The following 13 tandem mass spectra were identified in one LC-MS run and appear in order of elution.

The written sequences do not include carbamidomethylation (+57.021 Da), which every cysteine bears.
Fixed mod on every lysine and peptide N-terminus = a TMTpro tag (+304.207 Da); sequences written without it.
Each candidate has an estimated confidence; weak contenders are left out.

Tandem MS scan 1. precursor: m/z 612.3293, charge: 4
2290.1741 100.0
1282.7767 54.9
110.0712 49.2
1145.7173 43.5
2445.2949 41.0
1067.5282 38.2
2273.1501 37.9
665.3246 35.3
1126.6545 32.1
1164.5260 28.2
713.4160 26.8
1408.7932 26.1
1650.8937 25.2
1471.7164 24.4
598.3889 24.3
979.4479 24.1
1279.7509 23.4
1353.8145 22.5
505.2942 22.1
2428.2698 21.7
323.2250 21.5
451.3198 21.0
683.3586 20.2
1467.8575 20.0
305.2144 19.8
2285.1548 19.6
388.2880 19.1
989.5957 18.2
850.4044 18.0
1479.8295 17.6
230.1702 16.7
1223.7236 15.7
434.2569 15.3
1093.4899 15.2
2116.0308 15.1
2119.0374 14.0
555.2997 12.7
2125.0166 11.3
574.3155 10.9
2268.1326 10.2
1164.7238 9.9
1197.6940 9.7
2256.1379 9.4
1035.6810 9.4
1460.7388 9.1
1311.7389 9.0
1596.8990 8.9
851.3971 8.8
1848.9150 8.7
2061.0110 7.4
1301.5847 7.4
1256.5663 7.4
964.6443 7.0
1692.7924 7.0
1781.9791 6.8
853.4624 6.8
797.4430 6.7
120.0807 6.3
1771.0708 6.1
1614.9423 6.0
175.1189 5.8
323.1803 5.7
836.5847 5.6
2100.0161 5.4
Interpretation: EACANENAHKDFK
Chance of being right: 99%
Could also be: none close
Peak identities: y(1) 451.3198 | y(2) 598.3889 | y(3) 713.4160 | y(4) 1145.7173 | y(5) 1282.7767 | y(6) 1353.8145 | y(7) 1467.8575 | y(8) 1596.8990 | y(10) 1781.9791 | b(1) 434.2569 | b(2) 505.2942 | b(3) 665.3246 | b(5) 850.4044 | b(6) 979.4479 | b(7) 1093.4899 | b(8) 1164.5260 | b(9) 1301.5847 | b(11) 1848.9150 | H immonium 110.0712 | F immonium 120.0807 | intact tag 305.2144
Probable second peptide in the scan: KVQAEDEANGLQTAHAR (4+), giving y(1) 175.1189 | y(5) 555.2997 | y(6) 683.3586 | b(2) 836.5847 | y(8) 853.4624 | b(3) 964.6443 | b(4) 1035.6810 | b(5) 1164.7238 | b(6) 1279.7509 | b(7) 1408.7932 | b(8) 1479.8295 | b(10) 1650.8937

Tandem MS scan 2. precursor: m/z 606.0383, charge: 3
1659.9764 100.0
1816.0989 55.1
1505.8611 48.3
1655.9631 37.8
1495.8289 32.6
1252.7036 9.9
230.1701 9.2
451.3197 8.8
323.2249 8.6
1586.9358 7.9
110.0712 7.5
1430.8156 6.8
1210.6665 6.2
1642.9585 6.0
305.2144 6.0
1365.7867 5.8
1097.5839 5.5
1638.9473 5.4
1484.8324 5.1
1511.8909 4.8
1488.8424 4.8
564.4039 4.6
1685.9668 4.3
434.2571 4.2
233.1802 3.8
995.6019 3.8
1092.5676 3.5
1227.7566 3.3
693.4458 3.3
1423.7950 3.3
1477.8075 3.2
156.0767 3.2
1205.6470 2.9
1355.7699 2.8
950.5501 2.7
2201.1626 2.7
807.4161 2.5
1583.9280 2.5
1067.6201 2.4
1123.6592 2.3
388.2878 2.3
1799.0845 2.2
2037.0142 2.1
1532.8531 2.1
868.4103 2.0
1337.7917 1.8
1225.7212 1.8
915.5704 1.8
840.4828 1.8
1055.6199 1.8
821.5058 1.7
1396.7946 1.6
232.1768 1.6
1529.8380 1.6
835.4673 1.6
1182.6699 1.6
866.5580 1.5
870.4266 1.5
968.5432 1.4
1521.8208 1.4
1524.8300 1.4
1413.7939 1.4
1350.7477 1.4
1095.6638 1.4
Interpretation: EKEQEIK
Chance of being right: 90%
Could also be: none close
Peak identities: y(1) 451.3197 | y(2) 564.4039 | y(3) 693.4458 | y(4) 821.5058 | y(5) 950.5501 | b(1) 434.2571 | b(2) 866.5580 | b(3) 995.6019 | b(4) 1123.6592 | b(5) 1252.7036 | b(6) 1365.7867 | a(4) 1095.6638 | a(6) 1337.7917 | parent 1816.0989 | intact tag 305.2144

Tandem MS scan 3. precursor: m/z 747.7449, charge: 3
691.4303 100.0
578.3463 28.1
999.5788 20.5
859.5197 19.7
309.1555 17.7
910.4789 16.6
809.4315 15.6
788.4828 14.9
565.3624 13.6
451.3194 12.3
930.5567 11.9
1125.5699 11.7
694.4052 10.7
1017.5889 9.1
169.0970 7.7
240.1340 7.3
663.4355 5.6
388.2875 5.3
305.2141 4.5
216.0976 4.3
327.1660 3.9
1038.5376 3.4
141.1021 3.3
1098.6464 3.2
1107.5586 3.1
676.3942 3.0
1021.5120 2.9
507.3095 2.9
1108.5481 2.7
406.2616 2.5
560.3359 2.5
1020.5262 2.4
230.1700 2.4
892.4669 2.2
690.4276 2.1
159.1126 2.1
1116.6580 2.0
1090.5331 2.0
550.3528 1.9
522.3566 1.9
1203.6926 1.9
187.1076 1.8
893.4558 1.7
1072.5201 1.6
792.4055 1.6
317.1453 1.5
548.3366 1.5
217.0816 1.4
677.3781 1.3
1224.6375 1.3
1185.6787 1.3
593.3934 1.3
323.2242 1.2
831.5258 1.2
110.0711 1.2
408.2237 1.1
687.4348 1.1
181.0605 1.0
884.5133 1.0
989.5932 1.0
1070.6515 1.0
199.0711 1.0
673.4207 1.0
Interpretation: TTALPAASVSQTDENK
Chance of being right: 99%
Could also be: none close
Peak identities: y(1) 451.3194 | y(2) 565.3624 | y(3) 694.4052 | y(4) 809.4315 | y(5) 910.4789 | y(6) 1038.5376 | y(7) 1125.5699 | y(8) 1224.6375 | b(1) 406.2616 | b(2) 507.3095 | b(3) 578.3463 | b(4) 691.4303 | b(5) 788.4828 | b(6) 859.5197 | b(7) 930.5567 | b(8) 1017.5889 | b(9) 1116.6580 | b(10) 1203.6926 | y(2)-NH3 548.3366 | y(3)-H2O 676.3942 | y(3)-NH3 677.3781 | y(4)-NH3 792.4055 | y(5)-H2O 892.4669 | y(5)-NH3 893.4558 | y(6)-H2O 1020.5262 | y(6)-NH3 1021.5120 | y(7)-H2O 1107.5586 | y(7)-NH3 1108.5481 | b(3)-H2O 560.3359 | b(4)-H2O 673.4207 | b(8)-H2O 999.5788 | b(9)-H2O 1098.6464 | b(10)-H2O 1185.6787 | a(3) 550.3528 | a(4) 663.4355 | a(6) 831.5258 | a(8) 989.5932 | internal PA-CO 141.1021 | internal SV-CO 159.1126 | internal PA 169.0970 | internal SV 187.1076 | internal TD-H2O 199.0711 | internal SQ 216.0976 | internal TD 217.0816 | internal PAA 240.1340 | internal SQT 317.1453 | internal PAAS 327.1660 | intact tag 305.2141

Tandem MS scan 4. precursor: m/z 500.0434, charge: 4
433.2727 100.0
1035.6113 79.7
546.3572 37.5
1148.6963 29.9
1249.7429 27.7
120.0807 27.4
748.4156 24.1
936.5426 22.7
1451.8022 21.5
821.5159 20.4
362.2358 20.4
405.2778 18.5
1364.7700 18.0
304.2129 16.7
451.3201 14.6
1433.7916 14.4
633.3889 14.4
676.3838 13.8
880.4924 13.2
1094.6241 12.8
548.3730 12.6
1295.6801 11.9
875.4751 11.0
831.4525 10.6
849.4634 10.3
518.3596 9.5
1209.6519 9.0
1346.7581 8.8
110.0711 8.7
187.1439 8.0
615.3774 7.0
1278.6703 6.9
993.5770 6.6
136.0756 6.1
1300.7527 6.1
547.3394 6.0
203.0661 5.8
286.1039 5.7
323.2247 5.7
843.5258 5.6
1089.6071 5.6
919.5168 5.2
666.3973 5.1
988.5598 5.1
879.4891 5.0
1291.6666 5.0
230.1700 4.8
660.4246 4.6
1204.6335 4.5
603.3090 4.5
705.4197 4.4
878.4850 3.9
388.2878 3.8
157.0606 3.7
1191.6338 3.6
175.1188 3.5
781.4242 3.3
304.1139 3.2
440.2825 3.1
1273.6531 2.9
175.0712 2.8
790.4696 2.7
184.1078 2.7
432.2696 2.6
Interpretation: GAISDTIVDVDRK
Chance of being right: 99%
Could also be: none close
Peak identities: y(1) 451.3201 | y(2)^2 304.2129 | y(4) 821.5159 | y(5) 936.5426 | y(6) 1035.6113 | y(7) 1148.6963 | y(8) 1249.7429 | y(9) 1364.7700 | y(10) 1451.8022 | b(1) 362.2358 | b(2) 433.2727 | b(3) 546.3572 | b(4) 633.3889 | b(5) 748.4156 | b(6) 849.4634 | y(3)-NH3 705.4197 | y(5)-NH3 919.5168 | y(9)-H2O 1346.7581 | y(10)-H2O 1433.7916 | b(4)-H2O 615.3774 | b(6)-H2O 831.4525 | a(2) 405.2778 | a(3) 518.3596 | internal SD-CO 175.0712 | internal SD 203.0661 | internal SDT-H2O 286.1039 | internal SDT 304.1139

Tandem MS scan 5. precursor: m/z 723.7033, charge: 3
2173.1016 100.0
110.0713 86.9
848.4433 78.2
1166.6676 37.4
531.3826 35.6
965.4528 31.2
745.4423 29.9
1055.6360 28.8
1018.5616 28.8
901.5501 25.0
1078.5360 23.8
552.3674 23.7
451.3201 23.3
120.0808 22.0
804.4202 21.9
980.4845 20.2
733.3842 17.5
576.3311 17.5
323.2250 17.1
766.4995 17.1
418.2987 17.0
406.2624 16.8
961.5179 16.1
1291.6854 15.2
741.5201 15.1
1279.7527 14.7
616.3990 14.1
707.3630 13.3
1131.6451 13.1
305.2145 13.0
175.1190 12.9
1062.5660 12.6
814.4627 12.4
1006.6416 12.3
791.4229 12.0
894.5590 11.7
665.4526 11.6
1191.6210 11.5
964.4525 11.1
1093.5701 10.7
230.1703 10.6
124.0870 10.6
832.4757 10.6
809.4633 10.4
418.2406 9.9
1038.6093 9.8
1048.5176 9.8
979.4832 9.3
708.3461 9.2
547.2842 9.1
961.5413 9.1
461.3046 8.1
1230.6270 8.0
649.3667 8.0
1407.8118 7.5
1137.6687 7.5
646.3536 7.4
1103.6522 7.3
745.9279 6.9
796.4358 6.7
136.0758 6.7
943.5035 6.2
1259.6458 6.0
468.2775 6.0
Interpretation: GVDSQGMLLCASVEGVSR
Chance of being right: 99%
Could also be: none close
Peak identities: y(1) 175.1190 | y(4) 418.2406 | y(5) 547.2842 | y(6) 646.3536 | y(7) 733.3842 | y(8) 804.4202 | y(9) 964.4525 | b(2) 461.3046 | b(3) 576.3311 | b(5) 791.4229 | b(6) 848.4433 | b(7) 979.4832 | intact tag 305.2145

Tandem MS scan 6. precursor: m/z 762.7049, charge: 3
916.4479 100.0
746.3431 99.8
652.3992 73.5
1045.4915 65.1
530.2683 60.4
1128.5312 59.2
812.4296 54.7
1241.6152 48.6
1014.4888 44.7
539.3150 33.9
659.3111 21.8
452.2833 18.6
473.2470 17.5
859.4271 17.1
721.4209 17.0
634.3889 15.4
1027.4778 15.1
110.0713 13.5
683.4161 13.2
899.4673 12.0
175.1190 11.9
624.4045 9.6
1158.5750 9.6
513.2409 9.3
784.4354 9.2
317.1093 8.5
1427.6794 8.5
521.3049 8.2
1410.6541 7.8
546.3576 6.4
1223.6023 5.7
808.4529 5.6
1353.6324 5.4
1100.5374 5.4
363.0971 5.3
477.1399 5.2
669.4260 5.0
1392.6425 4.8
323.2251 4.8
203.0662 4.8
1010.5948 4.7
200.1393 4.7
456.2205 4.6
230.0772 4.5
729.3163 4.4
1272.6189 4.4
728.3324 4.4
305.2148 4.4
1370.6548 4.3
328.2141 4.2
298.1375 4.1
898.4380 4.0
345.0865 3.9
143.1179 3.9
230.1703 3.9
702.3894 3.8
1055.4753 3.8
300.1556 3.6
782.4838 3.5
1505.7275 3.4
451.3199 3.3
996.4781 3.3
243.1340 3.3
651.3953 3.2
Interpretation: FSLCSDNLEGISEGPSNR
Chance of being right: 99%
Could also be: none close
Peak identities: y(1) 175.1190 | y(4) 473.2470 | y(5) 530.2683 | y(6) 659.3111 | y(7) 746.3431 | y(8) 859.4271 | y(9) 916.4479 | y(10) 1045.4915 | y(11) 1158.5750 | y(12) 1272.6189 | b(1) 452.2833 | b(2) 539.3150 | b(3) 652.3992 | b(4) 812.4296 | b(5) 899.4673 | b(6) 1014.4888 | b(7) 1128.5312 | b(8) 1241.6152 | b(9) 1370.6548 | b(10) 1427.6794 | y(4)-NH3 456.2205 | y(5)-NH3 513.2409 | y(7)-H2O 728.3324 | y(7)-NH3 729.3163 | y(9)-H2O 898.4380 | y(10)-H2O 1027.4778 | b(2)-H2O 521.3049 | b(3)-H2O 634.3889 | b(6)-H2O 996.4781 | b(8)-H2O 1223.6023 | b(9)-NH3 1353.6324 | b(10)-NH3 1410.6541 | a(3) 624.4045 | a(4) 784.4354 | a(7) 1100.5374 | internal SD 203.0662 | internal DN 230.0772 | internal LE 243.1340 | internal LEG 300.1556 | internal SDN 317.1093 | internal CSD-H2O 345.0865 | internal CSD 363.0971 | internal CSDN 477.1399 | intact tag 305.2148
Probable second peptide in the scan: QIHVIDMDTIDVSNLNR (3+), giving b(2) 546.3576 | b(3) 683.4161 | y(6) 702.3894 | b(4) 782.4838 | b(6) 1010.5948 | y(12) 1392.6425 | y(13) 1505.7275

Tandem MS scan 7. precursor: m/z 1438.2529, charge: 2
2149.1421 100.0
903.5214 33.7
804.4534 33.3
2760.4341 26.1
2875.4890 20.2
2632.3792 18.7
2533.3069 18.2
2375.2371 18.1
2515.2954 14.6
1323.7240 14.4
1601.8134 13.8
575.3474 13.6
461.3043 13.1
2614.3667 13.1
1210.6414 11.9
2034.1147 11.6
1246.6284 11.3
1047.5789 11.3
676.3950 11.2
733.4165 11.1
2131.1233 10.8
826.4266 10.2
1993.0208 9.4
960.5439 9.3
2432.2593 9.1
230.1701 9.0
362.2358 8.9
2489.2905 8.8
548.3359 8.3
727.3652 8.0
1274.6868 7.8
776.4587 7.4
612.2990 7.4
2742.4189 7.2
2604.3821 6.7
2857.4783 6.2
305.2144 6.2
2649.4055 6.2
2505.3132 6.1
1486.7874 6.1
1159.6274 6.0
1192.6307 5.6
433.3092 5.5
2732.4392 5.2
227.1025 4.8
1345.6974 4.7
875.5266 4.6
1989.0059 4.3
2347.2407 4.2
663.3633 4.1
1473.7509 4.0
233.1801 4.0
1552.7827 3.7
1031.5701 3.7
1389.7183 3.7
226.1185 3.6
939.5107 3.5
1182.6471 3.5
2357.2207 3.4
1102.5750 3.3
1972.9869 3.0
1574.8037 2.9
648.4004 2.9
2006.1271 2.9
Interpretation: GVNTGAVGSYIYDKDPEGTVQP
Chance of being right: 99%
Could also be: none close
Peak identities: y(7) 727.3652 | y(9) 1274.6868 | y(10) 1389.7183 | y(11) 1552.7827 | y(15) 1972.9869 | b(1) 362.2358 | b(2) 461.3043 | b(3) 575.3474 | b(4) 676.3950 | b(5) 733.4165 | b(6) 804.4534 | b(7) 903.5214 | b(8) 960.5439 | b(9) 1047.5789 | b(10) 1210.6414 | b(11) 1323.7240 | b(12) 1486.7874 | b(13) 1601.8134 | b(14) 2034.1147 | b(15) 2149.1421 | b(17) 2375.2371 | b(18) 2432.2593 | b(19) 2533.3069 | b(20) 2632.3792 | b(21) 2760.4341 | y(2)-H2O 226.1185 | y(2)-NH3 227.1025 | y(6)-H2O 612.2990 | b(10)-H2O 1192.6307 | b(15)-H2O 2131.1233 | b(17)-H2O 2357.2207 | b(19)-H2O 2515.2954 | b(20)-H2O 2614.3667 | b(21)-H2O 2742.4189 | a(2) 433.3092 | a(4) 648.4004 | a(6) 776.4587 | a(7) 875.5266 | a(10) 1182.6471 | a(14) 2006.1271 | a(17) 2347.2407 | a(19) 2505.3132 | a(20) 2604.3821 | a(21) 2732.4392 | parent 2875.4890 | internal DK 548.3359 | internal DKD 663.3633 | internal YDKD 826.4266 | intact tag 305.2144

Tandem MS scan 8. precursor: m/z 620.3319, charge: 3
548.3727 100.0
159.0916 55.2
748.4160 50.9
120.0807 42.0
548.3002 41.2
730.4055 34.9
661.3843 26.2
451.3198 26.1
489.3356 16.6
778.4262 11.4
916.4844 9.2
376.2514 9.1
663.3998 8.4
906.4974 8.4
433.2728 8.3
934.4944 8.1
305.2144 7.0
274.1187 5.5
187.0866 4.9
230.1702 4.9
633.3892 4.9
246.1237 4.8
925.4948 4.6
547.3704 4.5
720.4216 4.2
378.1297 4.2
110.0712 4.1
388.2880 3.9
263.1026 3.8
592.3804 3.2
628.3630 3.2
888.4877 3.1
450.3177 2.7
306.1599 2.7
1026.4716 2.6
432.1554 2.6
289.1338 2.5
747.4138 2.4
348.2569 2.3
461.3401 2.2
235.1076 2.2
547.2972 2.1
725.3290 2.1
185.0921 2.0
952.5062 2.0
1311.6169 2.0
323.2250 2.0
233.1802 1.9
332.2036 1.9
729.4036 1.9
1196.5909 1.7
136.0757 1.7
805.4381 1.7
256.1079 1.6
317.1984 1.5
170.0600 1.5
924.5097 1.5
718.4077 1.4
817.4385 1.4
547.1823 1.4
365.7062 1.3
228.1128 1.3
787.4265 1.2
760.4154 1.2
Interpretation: QDISWFDDPK
Chance of being right: 99%
Could also be: none close
Peak identities: y(1) 451.3198 | y(2) 548.3727 | y(3) 663.3998 | y(3)^2 332.2036 | y(4) 778.4262 | y(5) 925.4948 | b(1) 433.2728 | b(2) 548.3002 | b(3) 661.3843 | b(4) 748.4160 | b(5) 934.4944 | b(7) 1196.5909 | b(8) 1311.6169 | y(4)-H2O 760.4154 | b(4)-H2O 730.4055 | b(5)-H2O 916.4844 | a(3) 633.3892 | a(4) 720.4216 | a(5) 906.4974 | internal FD-CO 235.1076 | internal SW-CO 246.1237 | internal SW-H2O 256.1079 | internal FD 263.1026 | internal SW 274.1187 | internal FDD 378.1297 | F immonium 120.0807 | W immonium 159.0916 | intact tag 305.2144

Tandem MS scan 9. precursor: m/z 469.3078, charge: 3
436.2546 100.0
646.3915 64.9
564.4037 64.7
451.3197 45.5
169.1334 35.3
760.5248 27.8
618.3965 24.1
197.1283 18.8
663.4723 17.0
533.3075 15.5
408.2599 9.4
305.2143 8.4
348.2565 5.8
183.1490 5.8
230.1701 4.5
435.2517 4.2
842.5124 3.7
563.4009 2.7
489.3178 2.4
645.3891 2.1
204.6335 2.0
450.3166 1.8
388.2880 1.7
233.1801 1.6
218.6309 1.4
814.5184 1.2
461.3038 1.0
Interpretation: MPIPVIK
Chance of being right: 99%
Could also be: none close
Peak identities: y(1) 451.3197 | y(2) 564.4037 | y(3) 663.4723 | y(4) 760.5248 | b(1) 436.2546 | b(2) 533.3075 | b(3) 646.3915 | b(5) 842.5124 | a(1) 408.2599 | a(3) 618.3965 | a(5) 814.5184 | internal PV-CO 169.1334 | internal PV 197.1283 | intact tag 305.2143

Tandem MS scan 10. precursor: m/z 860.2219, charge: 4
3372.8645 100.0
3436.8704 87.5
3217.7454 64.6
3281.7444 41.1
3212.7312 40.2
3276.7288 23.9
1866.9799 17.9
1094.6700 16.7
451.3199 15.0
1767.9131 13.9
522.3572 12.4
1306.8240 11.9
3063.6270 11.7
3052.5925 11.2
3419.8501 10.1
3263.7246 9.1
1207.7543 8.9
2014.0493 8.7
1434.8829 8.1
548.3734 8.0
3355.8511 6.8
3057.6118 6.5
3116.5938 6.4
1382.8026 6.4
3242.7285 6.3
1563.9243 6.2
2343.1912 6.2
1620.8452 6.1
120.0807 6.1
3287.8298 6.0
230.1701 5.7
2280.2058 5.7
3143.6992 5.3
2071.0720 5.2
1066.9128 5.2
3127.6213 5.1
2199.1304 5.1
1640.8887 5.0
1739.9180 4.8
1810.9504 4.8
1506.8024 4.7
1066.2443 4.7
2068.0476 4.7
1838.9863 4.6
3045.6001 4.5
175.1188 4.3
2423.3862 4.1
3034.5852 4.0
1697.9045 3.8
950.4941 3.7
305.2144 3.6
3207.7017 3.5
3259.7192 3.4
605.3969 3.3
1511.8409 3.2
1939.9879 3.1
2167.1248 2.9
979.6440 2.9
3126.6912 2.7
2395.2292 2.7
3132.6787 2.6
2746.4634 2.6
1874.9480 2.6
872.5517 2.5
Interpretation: KLEDLVQESM[Oxidation]EEKEELLQYR
Chance of being right: 90%
Could also be: none close
Peak identities: y(1) 175.1188 | y(7) 950.4941 | y(8) 1382.8026 | y(9) 1511.8409 | y(10) 1640.8887 | y(12) 1874.9480 | b(3) 979.6440 | b(4) 1094.6700 | b(5) 1207.7543 | b(6) 1306.8240 | b(7) 1434.8829 | b(8) 1563.9243 | b(15) 2746.4634 | y(12)-CH4SO 1810.9504 | y(13)-CH4SO 1939.9879 | y(14)-CH4SO 2068.0476 | y(15)-CH4SO 2167.1248 | y(16)-CH4SO 2280.2058 | y(17)-CH4SO 2395.2292 | intact tag 305.2144

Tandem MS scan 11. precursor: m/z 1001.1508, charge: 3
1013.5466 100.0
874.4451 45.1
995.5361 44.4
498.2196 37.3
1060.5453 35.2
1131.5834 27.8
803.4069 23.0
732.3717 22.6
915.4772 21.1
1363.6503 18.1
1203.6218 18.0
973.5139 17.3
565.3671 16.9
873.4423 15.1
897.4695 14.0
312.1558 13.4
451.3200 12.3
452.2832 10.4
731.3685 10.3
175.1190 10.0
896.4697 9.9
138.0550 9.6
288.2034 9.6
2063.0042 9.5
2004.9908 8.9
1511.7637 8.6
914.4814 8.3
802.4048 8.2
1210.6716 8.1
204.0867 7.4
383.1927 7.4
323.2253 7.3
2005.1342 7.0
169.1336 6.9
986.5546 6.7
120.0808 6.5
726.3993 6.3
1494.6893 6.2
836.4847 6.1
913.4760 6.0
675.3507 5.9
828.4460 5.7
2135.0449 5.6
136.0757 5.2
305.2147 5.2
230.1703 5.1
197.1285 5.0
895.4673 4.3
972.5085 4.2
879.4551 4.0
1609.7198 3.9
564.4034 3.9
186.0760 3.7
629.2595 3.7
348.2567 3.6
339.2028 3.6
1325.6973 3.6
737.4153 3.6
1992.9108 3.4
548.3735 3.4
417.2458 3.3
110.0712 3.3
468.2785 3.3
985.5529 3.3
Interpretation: FICTSVPVDADMCAASVAAGGAEELR
Chance of being right: 90%
Could also be: none close
Peak identities: y(1) 175.1190 | y(2) 288.2034 | y(3) 417.2458 | y(7) 731.3685 | y(8) 802.4048 | y(9) 873.4423 | y(10) 972.5085 | b(1) 452.2832 | b(2) 565.3671 | b(5) 913.4760 | b(5)-H2O 895.4673 | F immonium 120.0808 | intact tag 305.2147

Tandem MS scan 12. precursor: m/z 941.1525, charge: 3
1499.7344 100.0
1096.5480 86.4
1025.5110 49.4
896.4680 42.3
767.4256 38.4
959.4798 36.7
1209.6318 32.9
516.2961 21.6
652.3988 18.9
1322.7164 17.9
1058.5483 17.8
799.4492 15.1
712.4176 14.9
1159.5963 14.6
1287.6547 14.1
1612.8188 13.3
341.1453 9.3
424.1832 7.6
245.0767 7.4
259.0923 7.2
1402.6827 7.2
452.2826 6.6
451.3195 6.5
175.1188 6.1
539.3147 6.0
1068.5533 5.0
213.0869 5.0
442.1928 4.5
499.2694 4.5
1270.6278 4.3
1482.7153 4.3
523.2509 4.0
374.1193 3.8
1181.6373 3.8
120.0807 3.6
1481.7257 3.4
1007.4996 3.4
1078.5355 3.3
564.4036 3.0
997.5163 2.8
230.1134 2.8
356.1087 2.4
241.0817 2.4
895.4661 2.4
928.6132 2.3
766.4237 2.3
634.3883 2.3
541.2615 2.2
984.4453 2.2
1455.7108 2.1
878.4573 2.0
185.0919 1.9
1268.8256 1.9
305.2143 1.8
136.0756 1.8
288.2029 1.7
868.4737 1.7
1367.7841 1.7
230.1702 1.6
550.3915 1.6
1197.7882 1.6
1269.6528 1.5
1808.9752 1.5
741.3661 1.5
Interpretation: FSLDEEAILPDQTVCSPVPMLR
Chance of being right: 99%
Could also be: none close
Peak identities: y(1) 175.1188 | y(2) 288.2029 | y(4) 516.2961 | y(6) 712.4176 | y(7) 799.4492 | y(8) 959.4798 | y(9) 1058.5483 | y(10) 1159.5963 | y(11) 1287.6547 | y(12) 1402.6827 | y(13) 1499.7344 | y(14) 1612.8188 | b(1) 452.2826 | b(2) 539.3147 | b(3) 652.3988 | b(4) 767.4256 | b(5) 896.4680 | b(6) 1025.5110 | b(7) 1096.5480 | b(8) 1209.6318 | b(9) 1322.7164 | y(4)-NH3 499.2694 | y(11)-H2O 1269.6528 | y(11)-NH3 1270.6278 | y(13)-H2O 1481.7257 | y(13)-NH3 1482.7153 | y(13)-H2O^2 741.3661 | b(3)-H2O 634.3883 | b(5)-H2O 878.4573 | b(6)-H2O 1007.4996 | b(7)-H2O 1078.5355 | a(5) 868.4737 | a(6) 997.5163 | a(7) 1068.5533 | a(8) 1181.6373 | internal SP 185.0919 | internal PD 213.0869 | internal QT 230.1134 | internal EE-H2O 241.0817 | internal DE 245.0767 | internal EE 259.0923 | internal PDQ 341.1453 | internal DEE-H2O 356.1087 | internal DEE 374.1193 | internal PDQT 442.1928 | internal PDQTV 541.2615 | F immonium 120.0807 | intact tag 305.2143

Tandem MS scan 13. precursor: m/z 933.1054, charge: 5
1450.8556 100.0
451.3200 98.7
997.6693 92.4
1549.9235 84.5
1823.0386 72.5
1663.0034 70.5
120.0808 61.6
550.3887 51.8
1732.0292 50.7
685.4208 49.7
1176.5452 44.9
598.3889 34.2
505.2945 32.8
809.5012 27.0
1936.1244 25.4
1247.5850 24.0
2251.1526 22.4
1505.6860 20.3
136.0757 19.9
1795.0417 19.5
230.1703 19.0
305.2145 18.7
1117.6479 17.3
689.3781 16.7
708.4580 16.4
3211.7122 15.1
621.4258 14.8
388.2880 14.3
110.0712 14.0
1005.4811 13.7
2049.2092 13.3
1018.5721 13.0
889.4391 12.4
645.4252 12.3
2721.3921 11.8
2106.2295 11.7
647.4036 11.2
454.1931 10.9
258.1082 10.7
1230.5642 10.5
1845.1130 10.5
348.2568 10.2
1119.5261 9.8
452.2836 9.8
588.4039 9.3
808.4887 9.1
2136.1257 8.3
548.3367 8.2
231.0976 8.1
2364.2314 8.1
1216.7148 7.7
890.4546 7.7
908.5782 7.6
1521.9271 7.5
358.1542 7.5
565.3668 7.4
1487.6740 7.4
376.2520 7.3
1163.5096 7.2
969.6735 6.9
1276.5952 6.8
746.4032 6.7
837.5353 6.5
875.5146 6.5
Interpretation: FLKPPGSDVLCILGAGVQAYSHYEIFTEQFSFK
Chance of being right: 90%
Could also be: none close
Peak identities: y(1) 451.3200 | y(2) 598.3889 | y(3) 685.4208 | b(1) 452.2836 | b(2) 565.3668 | b(3) 997.6693 | b(8) 1450.8556 | b(9) 1549.9235 | b(10) 1663.0034 | b(11) 1823.0386 | b(12) 1936.1244 | b(13) 2049.2092 | b(14) 2106.2295 | b(16)^2 1117.6479 | b(24) 3211.7122 | a(3) 969.6735 | a(9) 1521.9271 | a(11) 1795.0417 | internal TE 231.0976 | internal EQ 258.1082 | internal PPGSD 454.1931 | H immonium 110.0712 | F immonium 120.0808 | Y immonium 136.0757 | intact tag 305.2145

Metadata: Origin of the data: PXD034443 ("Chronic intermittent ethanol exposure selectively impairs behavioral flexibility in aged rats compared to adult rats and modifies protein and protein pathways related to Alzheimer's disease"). The analysed material came from Rattus norvegicus. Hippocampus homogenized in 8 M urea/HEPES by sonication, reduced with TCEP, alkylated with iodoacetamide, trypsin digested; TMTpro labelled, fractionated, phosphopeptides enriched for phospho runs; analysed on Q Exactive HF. Recorded for this sample: material: hippocampus; time: young adult (8 weeks old at start); tmt mix: ethanol gavage and water gavage rats; fraction: 23. Digestion of the proteins employed trypsin. Acquisition was done on Q Exactive HF.